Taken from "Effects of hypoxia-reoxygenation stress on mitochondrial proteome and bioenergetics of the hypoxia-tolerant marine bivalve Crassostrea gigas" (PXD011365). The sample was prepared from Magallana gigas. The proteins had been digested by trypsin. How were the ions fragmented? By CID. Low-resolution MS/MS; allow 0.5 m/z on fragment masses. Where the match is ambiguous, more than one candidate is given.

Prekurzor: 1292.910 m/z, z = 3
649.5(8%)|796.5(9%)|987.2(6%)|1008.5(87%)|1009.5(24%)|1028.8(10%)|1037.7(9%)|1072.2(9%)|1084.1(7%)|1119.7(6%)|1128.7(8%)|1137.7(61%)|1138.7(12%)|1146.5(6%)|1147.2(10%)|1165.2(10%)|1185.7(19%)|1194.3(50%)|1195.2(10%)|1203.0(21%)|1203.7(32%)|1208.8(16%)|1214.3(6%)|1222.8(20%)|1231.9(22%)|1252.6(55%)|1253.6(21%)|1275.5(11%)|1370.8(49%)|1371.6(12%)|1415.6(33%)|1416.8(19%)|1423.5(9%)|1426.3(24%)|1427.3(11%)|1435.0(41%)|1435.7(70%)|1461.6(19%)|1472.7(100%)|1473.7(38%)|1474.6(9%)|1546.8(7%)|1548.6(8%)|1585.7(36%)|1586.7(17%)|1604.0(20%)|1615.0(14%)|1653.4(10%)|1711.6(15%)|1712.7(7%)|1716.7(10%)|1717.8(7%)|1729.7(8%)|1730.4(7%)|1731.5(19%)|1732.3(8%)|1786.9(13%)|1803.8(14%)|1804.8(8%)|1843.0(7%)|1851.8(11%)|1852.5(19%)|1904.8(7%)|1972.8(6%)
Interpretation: AGTSVGVVDMDKDWSYNFTSMLGYDEPDFTELMR (high)
Mods: none | Formula: C170H250N40O58S3 | Backbone bonds with an ion: 21 of 33 | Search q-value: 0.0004 | Measured neutral mass: 3875.708 Da | Order taken from the database: A1-V5, G6-V7, D9-D11, K12-D13, N17-F18, P27-D28, T30-E31, L32-M33
Labelled peaks:
649.5: y5
796.5: y6
987.2: b18++
1008.5: y8
1009.5: y8 isotope
1028.8: b19-H2O++
1037.7: b19++
1072.2: b20-H2O++
1119.7: y9-H2O
1137.7: y9
1138.7: y9 isotope
1146.5: b21++
1165.2: y19++
1194.3: b22-H2O++
1203.0: b22++
1208.8: y20++
1222.8: b23-H2O++
1231.9: b23++
1252.6: y10
1253.6: y10 isotope
1275.5: b13
1370.8: b25++
1415.6: y11
1416.8: y11 isotope
1423.5: y23++
1426.3: b26-H2O++
1435.0: b26++
1461.6: b14
1472.7: y12
1473.7: y12 isotope
1548.6: b15
1585.7: y13
1586.7: y13 isotope
1604.0: y26++
1615.0: b29++
1653.4: y27++
1711.6: b16
1712.7: b16 isotope
1716.7: y14
1717.8: y14 isotope
1729.7: b31++
1731.5: y29++
1803.8: y15
1804.8: y15 isotope
1843.0: b33-H2O++
1851.8: b33++
1904.8: y16
1972.8: b18